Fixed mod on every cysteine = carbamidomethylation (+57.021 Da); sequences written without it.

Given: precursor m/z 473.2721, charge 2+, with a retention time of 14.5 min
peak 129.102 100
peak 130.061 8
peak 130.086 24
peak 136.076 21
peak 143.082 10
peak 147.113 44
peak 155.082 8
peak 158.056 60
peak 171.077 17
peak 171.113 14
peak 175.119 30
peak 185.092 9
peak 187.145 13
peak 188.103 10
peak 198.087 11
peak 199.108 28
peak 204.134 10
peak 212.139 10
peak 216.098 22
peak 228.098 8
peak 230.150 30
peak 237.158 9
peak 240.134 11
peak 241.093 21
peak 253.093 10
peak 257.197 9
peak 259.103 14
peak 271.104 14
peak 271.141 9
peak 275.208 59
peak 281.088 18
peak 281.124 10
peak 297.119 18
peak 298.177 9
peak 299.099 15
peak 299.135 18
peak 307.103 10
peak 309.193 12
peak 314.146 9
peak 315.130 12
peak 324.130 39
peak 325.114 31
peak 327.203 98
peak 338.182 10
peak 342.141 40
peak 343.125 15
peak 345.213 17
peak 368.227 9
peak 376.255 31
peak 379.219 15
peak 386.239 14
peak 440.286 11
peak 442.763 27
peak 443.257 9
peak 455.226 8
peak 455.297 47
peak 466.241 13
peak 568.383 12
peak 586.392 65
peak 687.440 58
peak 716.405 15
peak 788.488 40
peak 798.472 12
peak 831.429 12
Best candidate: (carb)-NTTIPTKK - 0.99
Modified residues: carbamylation on the N-terminus; Calculated mass: 944.5291 Da; Precursor mass error: +0.6 ppm; Explained intensity: 61%; Protein match: Stress-70 protein, mitochondrial (HSPA9, P38646); Location: 461-468; Organism: Homo sapiens; Neutral mass: 944.530 Da; Order not shown by the fragments: none
Annotation: 129.102 is y1-H2O, 130.061 is a1, 130.086 is y1-NH3, 147.113 is y1, 158.056 is b1, 171.113 is PT-CO internal, 199.108 is PT internal, 212.139 is TK-H2O internal, 230.150 is TK internal, 237.158 is y4++, 241.093 is b2-H2O, 257.197 is y2-H2O, 259.103 is b2, 275.208 is y2, 309.193 is PTK-H2O internal, 327.203 is PTK internal, 342.141 is b3-H2O, 343.125 is b3-NH3, 376.255 is y3, 440.286 is IPTK internal, 455.226 is b4-H2O, 455.297 is y4-H2O, 568.383 is y5-H2O, 586.392 is y5, 687.440 is y6, 788.488 is y7

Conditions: The specimen is from Homo sapiens. Sample conditions: clinical group: histologically normal; time: fetal; material: ovary; extract: basic reversed-phase peptide fractionation; method: basic reversed-phase fractionation, LTQ Orbitrap Elite; fraction: 10. The proteins underwent trypsin digestion. MS/MS fragmentation: HCD.